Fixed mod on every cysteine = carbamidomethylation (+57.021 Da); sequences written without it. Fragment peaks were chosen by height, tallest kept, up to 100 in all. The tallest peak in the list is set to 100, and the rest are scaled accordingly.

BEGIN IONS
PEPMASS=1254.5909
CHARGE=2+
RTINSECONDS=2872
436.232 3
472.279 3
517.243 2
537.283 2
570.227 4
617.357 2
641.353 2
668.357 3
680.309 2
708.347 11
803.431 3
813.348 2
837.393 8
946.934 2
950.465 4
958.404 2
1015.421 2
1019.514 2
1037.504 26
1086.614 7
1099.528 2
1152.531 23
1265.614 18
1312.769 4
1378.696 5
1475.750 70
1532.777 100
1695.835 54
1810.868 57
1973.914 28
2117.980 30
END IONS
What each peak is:
- 436.232: y(4)
- 537.283: y(5)
- 708.347: y(7)
- 837.393: y(8)
- 950.465: y(9)
- 1037.504: y(10)
- 1152.531: y(11)
- 1265.614: y(12)
- 1378.696: y(13)
- 1475.750: y(14)
- 1532.777: y(15)
- 1695.835: y(16)
- 1810.868: y(17)
- 1973.914: y(18)
- 2117.980: y(20)
- 813.348: b(8)
- 517.243: b(6)-H2O
- 680.309: b(7)-H2O
- 958.404: b(9)-H2O
- 1015.421: b(10)-H2O
Top hit: SGVFGSYDYGPLLDSLEGNTGFGR [99%]
Modifications: none
Molecular formula: C112H162N28O38
Theoretical neutral mass: 2507.1605 Da
Mass error: +2.7 ppm
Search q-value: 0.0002
Observed mass: 2507.167 Da

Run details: Organism: Arabidopsis thaliana. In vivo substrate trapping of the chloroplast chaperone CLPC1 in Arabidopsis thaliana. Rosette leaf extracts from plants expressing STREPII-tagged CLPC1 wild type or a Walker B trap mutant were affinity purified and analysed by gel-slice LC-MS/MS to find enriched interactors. Sample details: material: rosette leaf, StrepTactin affinity eluate. Digestion was done with trypsin. Instrument = Q Exactive.